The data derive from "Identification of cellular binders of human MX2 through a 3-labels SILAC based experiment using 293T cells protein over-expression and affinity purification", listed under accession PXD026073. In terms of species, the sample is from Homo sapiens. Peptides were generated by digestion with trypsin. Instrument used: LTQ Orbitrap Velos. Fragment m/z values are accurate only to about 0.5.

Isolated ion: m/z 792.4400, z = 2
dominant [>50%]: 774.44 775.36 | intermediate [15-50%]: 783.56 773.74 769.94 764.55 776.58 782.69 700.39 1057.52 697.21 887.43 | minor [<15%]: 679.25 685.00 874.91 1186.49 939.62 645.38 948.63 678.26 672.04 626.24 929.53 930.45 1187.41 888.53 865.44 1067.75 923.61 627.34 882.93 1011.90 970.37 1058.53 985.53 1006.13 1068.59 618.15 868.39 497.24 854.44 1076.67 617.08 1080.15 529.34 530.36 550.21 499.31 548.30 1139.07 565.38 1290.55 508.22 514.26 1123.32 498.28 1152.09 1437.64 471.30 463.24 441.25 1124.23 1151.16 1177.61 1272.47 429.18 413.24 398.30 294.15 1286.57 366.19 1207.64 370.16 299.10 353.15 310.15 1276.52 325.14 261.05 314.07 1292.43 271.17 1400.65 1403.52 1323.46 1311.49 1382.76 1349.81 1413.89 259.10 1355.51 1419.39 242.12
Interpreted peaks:
* 294.15 = y2
* 508.22 = y4
* 645.38 = y5
* 774.44 = y6
* 887.43 = y7
* 1057.52 = y9
* 529.34 = y9^2
* 1186.49 = y10
* 672.04 = y12^2
* 700.39 = y13^2
* 299.10 = b4
* 398.30 = b5
* 697.21 = b8
* 939.62 = b10
* 1076.67 = b11
* 1177.61 = b12
* 1290.55 = b13
* 1437.64 = b14
* 679.25 = b8-18
* 370.16 = a5
* 499.31 = a6
* 783.56 = precursor-18^2
* 775.36 = y6 iso1
* 888.53 = y7 iso1
* 1187.41 = y10 iso1
Candidates, best first: {"ALGGVEGILEHTLFK": "99%"}
Calculated mass: 1582.8719 Da
Precursor error: -4.1 ppm
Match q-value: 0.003
Protein match: Pre-mRNA-processing-splicing factor 8 (PRPF8, Q6P2Q9)
Position in protein: 1477-1491
Protein's organism: Homo sapiens
Measured neutral mass: 1582.865 Da
Cleavage: one end was not made by the enzyme
Order not fixed by the main ion series: A1-L2, G7-I8